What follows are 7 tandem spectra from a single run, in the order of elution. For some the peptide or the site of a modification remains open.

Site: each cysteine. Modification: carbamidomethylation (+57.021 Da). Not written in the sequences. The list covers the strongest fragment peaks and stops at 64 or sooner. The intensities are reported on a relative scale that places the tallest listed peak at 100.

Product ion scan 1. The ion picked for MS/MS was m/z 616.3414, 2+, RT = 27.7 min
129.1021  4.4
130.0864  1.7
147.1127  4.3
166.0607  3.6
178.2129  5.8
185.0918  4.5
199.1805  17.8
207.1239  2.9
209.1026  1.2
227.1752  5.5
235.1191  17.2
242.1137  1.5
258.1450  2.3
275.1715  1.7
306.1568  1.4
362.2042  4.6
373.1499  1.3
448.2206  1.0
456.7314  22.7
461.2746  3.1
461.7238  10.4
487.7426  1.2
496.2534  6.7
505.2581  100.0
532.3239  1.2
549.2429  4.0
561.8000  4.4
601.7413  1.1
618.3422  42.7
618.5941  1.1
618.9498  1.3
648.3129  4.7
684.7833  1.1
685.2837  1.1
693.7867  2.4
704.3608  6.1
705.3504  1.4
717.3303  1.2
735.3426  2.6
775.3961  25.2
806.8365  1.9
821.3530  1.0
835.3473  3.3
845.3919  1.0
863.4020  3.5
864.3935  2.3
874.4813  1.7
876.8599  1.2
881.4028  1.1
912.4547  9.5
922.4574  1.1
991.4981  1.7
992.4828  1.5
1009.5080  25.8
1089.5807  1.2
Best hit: KNVQATEGRTK
Estimated confidence: 35%
Other possibilities: something else (65%)
Interpreted peaks:
129.1021  4.4 [y1-H2O]
130.0864  1.7 [y1-NH3]
147.1127  4.3 [y1]
166.0607  3.6 [none]
178.2129  5.8 [none]
185.0918  4.5 [none]
199.1805  17.8 [none]
207.1239  2.9 [none]
209.1026  1.2 [none]
227.1752  5.5 [none]
235.1191  17.2 [none]
242.1137  1.5 [none]
258.1450  2.3 [none]
275.1715  1.7 [none]
306.1568  1.4 [none]
362.2042  4.6 [none]
373.1499  1.3 [none]
448.2206  1.0 [none]
456.7314  22.7 [none]
461.2746  3.1 [y4]
461.7238  10.4 [none]
487.7426  1.2 [none]
496.2534  6.7 [none]
505.2581  100.0 [none]
532.3239  1.2 [none]
549.2429  4.0 [none]
561.8000  4.4 [none]
601.7413  1.1 [none]
618.3422  42.7 [none]
618.5941  1.1 [none]
618.9498  1.3 [none]
648.3129  4.7 [none]
684.7833  1.1 [none]
685.2837  1.1 [none]
693.7867  2.4 [none]
704.3608  6.1 [none]
705.3504  1.4 [none]
717.3303  1.2 [none]
735.3426  2.6 [none]
775.3961  25.2 [none]
806.8365  1.9 [none]
821.3530  1.0 [none]
835.3473  3.3 [none]
845.3919  1.0 [none]
863.4020  3.5 [none]
864.3935  2.3 [none]
874.4813  1.7 [none]
876.8599  1.2 [none]
881.4028  1.1 [none]
912.4547  9.5 [none]
922.4574  1.1 [none]
991.4981  1.7 [none]
992.4828  1.5 [none]
1009.5080  25.8 [none]
1089.5807  1.2 [none]

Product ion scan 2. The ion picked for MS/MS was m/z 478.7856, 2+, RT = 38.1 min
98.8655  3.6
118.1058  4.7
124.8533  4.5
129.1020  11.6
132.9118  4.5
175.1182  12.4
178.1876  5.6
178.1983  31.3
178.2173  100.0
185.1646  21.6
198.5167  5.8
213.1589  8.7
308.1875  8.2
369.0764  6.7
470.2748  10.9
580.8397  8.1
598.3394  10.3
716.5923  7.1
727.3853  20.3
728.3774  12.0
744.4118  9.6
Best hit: VLRNDLAR
Estimated confidence: 55%
Other possibilities: something else (45%)
Interpreted peaks:
98.8655  3.6 [none]
118.1058  4.7 [none]
124.8533  4.5 [none]
129.1020  11.6 [none]
132.9118  4.5 [none]
175.1182  12.4 [y1]
178.1876  5.6 [none]
178.1983  31.3 [none]
178.2173  100.0 [none]
185.1646  21.6 [a2]
198.5167  5.8 [none]
213.1589  8.7 [b2]
308.1875  8.2 [none]
369.0764  6.7 [none]
470.2748  10.9 [prec-NH3^2+]
580.8397  8.1 [none]
598.3394  10.3 [b5]
716.5923  7.1 [none]
727.3853  20.3 [y6-NH3]
728.3774  12.0 [none]
744.4118  9.6 [y6]

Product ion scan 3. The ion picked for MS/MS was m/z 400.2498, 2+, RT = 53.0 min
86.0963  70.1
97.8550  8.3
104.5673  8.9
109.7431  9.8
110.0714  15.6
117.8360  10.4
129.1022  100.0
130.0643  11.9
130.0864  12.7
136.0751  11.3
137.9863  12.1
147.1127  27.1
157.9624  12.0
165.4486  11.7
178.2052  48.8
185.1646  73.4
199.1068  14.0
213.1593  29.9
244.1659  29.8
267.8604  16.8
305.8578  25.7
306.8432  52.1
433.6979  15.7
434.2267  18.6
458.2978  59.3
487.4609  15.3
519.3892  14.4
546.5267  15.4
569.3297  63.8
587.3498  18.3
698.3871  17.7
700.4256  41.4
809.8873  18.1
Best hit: VLEPTLK
Estimated confidence: 75%
Other possibilities: something else (25%)
Interpreted peaks:
86.0963  70.1 [L/I immonium]
97.8550  8.3 [none]
104.5673  8.9 [none]
109.7431  9.8 [none]
110.0714  15.6 [none]
117.8360  10.4 [none]
129.1022  100.0 [y1-H2O]
130.0643  11.9 [none]
130.0864  12.7 [y1-NH3]
136.0751  11.3 [none]
137.9863  12.1 [none]
147.1127  27.1 [y1]
157.9624  12.0 [none]
165.4486  11.7 [none]
178.2052  48.8 [none]
185.1646  73.4 [a2]
199.1068  14.0 [PT internal]
213.1593  29.9 [b2]
244.1659  29.8 [none]
267.8604  16.8 [none]
305.8578  25.7 [none]
306.8432  52.1 [none]
433.6979  15.7 [none]
434.2267  18.6 [none]
458.2978  59.3 [y4]
487.4609  15.3 [none]
519.3892  14.4 [none]
546.5267  15.4 [none]
569.3297  63.8 [y5-H2O]
587.3498  18.3 [none]
698.3871  17.7 [none]
700.4256  41.4 [y6]
809.8873  18.1 [none]

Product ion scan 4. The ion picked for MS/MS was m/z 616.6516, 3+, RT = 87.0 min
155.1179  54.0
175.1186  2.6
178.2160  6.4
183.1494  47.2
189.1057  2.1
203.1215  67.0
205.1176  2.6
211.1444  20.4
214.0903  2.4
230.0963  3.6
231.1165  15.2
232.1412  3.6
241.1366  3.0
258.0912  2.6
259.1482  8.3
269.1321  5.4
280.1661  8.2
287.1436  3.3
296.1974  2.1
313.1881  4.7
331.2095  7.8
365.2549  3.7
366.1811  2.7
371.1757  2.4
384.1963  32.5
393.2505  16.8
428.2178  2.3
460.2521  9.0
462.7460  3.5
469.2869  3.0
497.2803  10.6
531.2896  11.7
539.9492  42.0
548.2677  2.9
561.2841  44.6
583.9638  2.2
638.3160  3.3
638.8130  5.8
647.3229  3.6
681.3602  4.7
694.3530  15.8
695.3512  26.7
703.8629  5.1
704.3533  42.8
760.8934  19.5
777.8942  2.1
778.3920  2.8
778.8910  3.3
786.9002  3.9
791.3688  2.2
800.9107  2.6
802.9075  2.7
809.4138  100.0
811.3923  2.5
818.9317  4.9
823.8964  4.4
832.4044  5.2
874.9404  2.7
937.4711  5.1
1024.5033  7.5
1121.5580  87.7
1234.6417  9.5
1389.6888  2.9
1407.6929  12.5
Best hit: unknown
Several fragments fit a peptide of similar m/z: VM(+15.99)PICLPSKDYAEVGR [z=3] - y1 175.1186, y2 232.1412, y3 331.2095, y4 460.2521, y5 531.2896, y6 694.3530, y8 937.4711, y9 1024.5033, y10 1121.5580, y11 1234.6417

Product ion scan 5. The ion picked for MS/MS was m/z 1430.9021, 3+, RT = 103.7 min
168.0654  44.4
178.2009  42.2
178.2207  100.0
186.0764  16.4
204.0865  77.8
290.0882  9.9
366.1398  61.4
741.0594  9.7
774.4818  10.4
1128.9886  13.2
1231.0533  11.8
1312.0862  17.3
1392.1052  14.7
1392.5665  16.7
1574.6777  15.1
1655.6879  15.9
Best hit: no reliable match

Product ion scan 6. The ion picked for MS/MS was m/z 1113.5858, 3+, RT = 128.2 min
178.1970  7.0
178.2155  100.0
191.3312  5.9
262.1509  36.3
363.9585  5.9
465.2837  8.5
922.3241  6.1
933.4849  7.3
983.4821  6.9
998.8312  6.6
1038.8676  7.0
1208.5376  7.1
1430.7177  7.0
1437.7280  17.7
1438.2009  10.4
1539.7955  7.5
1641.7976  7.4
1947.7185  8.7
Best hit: unknown

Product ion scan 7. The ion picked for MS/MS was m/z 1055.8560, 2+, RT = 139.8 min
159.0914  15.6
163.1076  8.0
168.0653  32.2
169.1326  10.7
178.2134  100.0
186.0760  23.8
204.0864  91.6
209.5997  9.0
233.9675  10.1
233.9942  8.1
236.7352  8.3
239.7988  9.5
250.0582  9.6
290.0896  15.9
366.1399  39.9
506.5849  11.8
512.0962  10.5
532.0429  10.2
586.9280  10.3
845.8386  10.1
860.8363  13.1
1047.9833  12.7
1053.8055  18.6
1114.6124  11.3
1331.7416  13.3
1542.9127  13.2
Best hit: none found

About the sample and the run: The sample material stems from Macaca mulatta. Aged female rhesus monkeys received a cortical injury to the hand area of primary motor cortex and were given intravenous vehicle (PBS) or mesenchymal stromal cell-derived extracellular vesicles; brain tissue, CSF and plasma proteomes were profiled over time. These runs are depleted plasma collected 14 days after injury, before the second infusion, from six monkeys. Sample conditions: material: depleted plasma; health: cortical injury of primary motor cortex; time: 14 days after injury (before second infusion). Digestion protease: trypsin. Fragment spectra were generated by HCD and measured on Orbitrap Fusion Lumos.